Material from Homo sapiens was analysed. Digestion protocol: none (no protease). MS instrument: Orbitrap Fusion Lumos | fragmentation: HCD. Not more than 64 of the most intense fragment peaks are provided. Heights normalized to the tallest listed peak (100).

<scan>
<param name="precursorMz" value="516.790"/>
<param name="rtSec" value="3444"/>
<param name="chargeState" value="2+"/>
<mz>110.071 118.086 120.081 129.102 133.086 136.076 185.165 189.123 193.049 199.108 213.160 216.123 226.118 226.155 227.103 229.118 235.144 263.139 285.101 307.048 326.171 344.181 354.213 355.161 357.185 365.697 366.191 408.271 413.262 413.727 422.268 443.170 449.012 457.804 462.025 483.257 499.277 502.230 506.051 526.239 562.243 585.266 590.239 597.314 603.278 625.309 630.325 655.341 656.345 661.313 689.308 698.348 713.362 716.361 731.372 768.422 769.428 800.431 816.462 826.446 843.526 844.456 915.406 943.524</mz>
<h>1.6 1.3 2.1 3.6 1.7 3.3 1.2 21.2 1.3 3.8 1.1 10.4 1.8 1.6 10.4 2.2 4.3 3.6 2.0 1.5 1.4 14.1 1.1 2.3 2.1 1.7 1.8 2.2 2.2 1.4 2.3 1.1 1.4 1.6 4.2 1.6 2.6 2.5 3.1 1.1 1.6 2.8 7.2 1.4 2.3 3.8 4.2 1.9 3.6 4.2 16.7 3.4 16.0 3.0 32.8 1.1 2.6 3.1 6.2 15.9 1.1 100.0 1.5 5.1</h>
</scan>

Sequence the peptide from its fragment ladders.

Taking the precursor at m/z 516.790 with its charge of 2+, we get a neutral mass of 1031.565 Da.

Reading the b ions from the N-terminus, with a proton (1.007) as the start:
b2 226.155: +225.148 = a gap, perhaps K + P
b3 354.213: +128.058 = Q
b4 483.257: +129.044 = E
b5 630.325: +147.068 = F
b6 731.372: +101.047 = T
b7 844.456: +113.084 = L/I
b8 943.524: +99.068 = V
Gap from the last b ion to MH+ - H2O: 71.04 = A

Together the steps give [225.148 Da]QEFTLVA, with each open stretch written as its mass. Any L could be I.

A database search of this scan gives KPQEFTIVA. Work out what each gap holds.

225.148 Da is KP, whose residues add up to 225.148.
Whole peptide: calculated 1031.565 Da, measured 1031.565.

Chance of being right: 0.99
Annotation:
844.46: b7
731.37: b6
189.12: y2
713.36: b6-18
826.45: b7-18
816.46: a7
943.52: b8
630.33: b5
716.36: internal PQEFTI
502.23: internal PQEF
355.16: internal PQE
603.28: internal PQEFT
357.19: b6-18^2
120.08: Imm-F
366.19: b6^2
226.12: internal PQ
226.16: b2
483.26: b4
413.73: b7-18^2
185.17: internal IV-28
354.21: b3
213.16: internal IV